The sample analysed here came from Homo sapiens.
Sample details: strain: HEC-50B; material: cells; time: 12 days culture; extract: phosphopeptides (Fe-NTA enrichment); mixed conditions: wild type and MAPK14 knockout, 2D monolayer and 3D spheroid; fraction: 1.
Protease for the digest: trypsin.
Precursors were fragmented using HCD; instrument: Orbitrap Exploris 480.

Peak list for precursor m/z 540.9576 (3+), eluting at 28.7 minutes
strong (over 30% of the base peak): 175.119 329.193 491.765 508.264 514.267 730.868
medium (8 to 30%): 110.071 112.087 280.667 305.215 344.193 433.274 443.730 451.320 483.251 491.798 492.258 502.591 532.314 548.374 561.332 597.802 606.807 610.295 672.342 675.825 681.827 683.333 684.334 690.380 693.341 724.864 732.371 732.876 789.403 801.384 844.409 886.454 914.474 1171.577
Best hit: (+304.21)-QQELEEQTRR
Estimated probability: 0.99
PTMs: a TMTpro tag on the N-terminus | Elemental formula: C60[13C]7H114N20[15N]2O24 | Calculated mass: 1619.8552 Da | Protein: Moesin (MSN, P26038) | Taxon: Homo sapiens | Measured neutral mass: 1619.851 Da
Ion assignments:
y1 175.119
b3 690.380
y6-NH3 801.384
b1 433.274
Imm-R-NH3 112.087
whole tag 305.215
b2 561.332
y5-NH3 672.342
y4(2+) 280.667